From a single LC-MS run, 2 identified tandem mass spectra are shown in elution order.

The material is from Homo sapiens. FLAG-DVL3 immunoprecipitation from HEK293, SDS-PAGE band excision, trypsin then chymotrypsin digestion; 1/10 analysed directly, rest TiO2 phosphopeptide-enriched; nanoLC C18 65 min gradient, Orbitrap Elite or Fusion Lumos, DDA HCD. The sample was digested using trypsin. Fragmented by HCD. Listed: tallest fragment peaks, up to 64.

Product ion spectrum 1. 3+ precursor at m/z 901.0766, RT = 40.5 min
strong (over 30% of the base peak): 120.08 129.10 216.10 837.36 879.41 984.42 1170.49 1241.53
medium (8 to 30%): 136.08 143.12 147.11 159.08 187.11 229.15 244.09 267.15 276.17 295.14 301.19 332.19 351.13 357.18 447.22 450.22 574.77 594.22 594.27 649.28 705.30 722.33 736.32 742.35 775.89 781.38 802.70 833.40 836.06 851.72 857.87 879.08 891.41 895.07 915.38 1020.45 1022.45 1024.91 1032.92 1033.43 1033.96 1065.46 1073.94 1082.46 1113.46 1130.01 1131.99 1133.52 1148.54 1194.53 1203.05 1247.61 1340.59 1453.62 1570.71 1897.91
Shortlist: {"FFFKSM(+15.99)DDDFGVVKEEISDDNAK at M+2": 0.99}
Protein's organism: Homo sapiens
Precursor neutral mass: 2700.208 Da (M+2 peak)
Annotated peaks: 120.08: immonium F | 129.10: y1-H2O | 147.11: y1 | 267.15: a2 | 295.14: b2 | 332.19: y3 | 447.22: y4 | 574.77: y10^2 | 649.28: y6 | 775.89: y14^2 | 833.40: y15^2 | 879.08: parent-CH4SO^3 | 879.41: parent-CH4SO^3 iso1 | 891.41: y8 | 1020.45: y9 | 1065.46: y19^2 | 1148.54: y10 | 1194.53: y21-NH3^2 | 1203.05: y21^2 | 1241.53: b21^2 | 1247.61: y11

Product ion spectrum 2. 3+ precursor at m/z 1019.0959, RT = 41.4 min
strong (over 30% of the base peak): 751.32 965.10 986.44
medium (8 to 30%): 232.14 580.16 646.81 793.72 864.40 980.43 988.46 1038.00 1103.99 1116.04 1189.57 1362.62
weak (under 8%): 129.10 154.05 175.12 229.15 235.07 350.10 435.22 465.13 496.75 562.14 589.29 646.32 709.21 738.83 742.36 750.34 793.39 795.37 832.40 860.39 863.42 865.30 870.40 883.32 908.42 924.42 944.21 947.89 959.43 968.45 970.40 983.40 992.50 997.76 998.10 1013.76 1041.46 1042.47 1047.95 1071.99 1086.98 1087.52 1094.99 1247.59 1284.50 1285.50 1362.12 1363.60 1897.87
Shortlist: {"SM(+15.99)DDDFGVVKEEIS(+79.97)DDNAKLPC(+57.02)FN(+0.98)GR": 0.90}
Precursor error: +1.1 ppm
Protein's organism: Homo sapiens
Precursor neutral mass: 3054.266 Da
Annotated peaks: 175.12: y1 | 232.14: y2 | 235.07: b2 | 350.10: b3 | 465.13: b4 | 496.75: y8^2 | 562.14: b5-H2O | 580.16: b5 | 589.29: y10^2 | 646.81: y11^2 | 709.21: b6-H2O | 738.83: y13-H3PO4^2 | 751.32: y6 | 795.37: y14-H3PO4^2 | 864.40: y7 | 865.30: b8-H2O | 883.32: b8 | 924.42: y16-H3PO4^2 | 947.89: b17-H3PO4^2 | 983.40: b18-H3PO4^2 | 986.44: parent-H3PO4^3 | 988.46: y17-H3PO4^2 | 992.50: y8 | 997.76: parent-CH4SO^3 | 998.10: parent-CH4SO^3 iso1 | 1038.00: y18-H3PO4^2 | 1086.98: y18^2 | 1087.52: y19-H3PO4^2 | 1103.99: b20-H3PO4^2 | 1116.04: y20-H3PO4^2 | 1189.57: y21-H3PO4^2 | 1362.12: y24-H3PO4^2 | 1362.62: y24-H3PO4^2 iso1